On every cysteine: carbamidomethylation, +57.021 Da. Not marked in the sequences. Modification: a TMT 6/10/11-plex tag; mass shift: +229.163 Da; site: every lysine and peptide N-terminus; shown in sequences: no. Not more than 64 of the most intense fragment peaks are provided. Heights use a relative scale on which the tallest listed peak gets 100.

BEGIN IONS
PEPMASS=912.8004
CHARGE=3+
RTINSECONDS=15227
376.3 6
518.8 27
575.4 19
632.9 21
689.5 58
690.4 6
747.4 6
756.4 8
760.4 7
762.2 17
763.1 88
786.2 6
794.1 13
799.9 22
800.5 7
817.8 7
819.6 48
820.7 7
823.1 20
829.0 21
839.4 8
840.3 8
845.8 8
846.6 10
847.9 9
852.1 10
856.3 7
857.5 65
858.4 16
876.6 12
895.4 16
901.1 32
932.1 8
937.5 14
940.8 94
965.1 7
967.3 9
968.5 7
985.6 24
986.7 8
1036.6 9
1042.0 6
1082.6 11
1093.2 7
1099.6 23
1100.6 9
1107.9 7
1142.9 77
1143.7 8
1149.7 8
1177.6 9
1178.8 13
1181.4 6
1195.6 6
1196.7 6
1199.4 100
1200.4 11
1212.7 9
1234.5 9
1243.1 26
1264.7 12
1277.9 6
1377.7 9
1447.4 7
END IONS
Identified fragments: 1199.4 = b19++ | 940.8 = b14++ | 763.1 = b11++ | 1142.9 = b18++ | 857.5 = y8 | 689.5 = b10++ | 819.6 = b12++ | 518.8 = b7++ | 1243.1 = b20++ | 985.6 = y9 | 1099.6 = y10 | 632.9 = b9++ | 575.4 = b8++ | 858.4 = y8 M+1 | 937.5 = b6 | 1264.7 = b9 | 876.6 = b13++ | 1082.6 = y10-NH3 | 1036.6 = b7 | 1212.7 = y11 | 1100.6 = y10 M+1 | 1377.7 = b10 | 986.7 = y9 M+1 | 1149.7 = b8 | 760.4 = y7 | 1093.2 = b17++ | 965.1 = y17++ | 1195.6 = y11-NH3
Possible identities:
1. ISSCMEVLDLFLNQPHAVLSSF (99%)
Calculated monoisotopic mass: 2735.3866 Da
Intensity explained: 69%
Bond coverage: 15 of 21
Termini: one end was not made by the enzyme
Residues whose order the peaks leave open: I1-M5, H16-A17, S21-F22

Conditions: The specimen is from Rattus norvegicus. Rats were fed a choline-deficient L-amino acid-defined (CDAA) diet with cholesterol to induce NASH or a choline-supplemented (CSAA) control diet, and liver and plasma were profiled by TMT proteomics at 12 weeks to find fibrosis-predictive plasma biomarkers. Healthy and diseased animals were distributed equally across TMT plexes, and the results were integrated with liver RNA-Seq and histology. Experimental condition: strain: Han Wistar (RjHan:WI); time: 12 weeks on diet; diet: CDAA and CSAA animals mixed in one TMT plex. Digestion of the proteins employed trypsin. Spectra were acquired by CID fragmentation; the instrument was Orbitrap Fusion Lumos. Fragment tolerance: 0.5 m/z.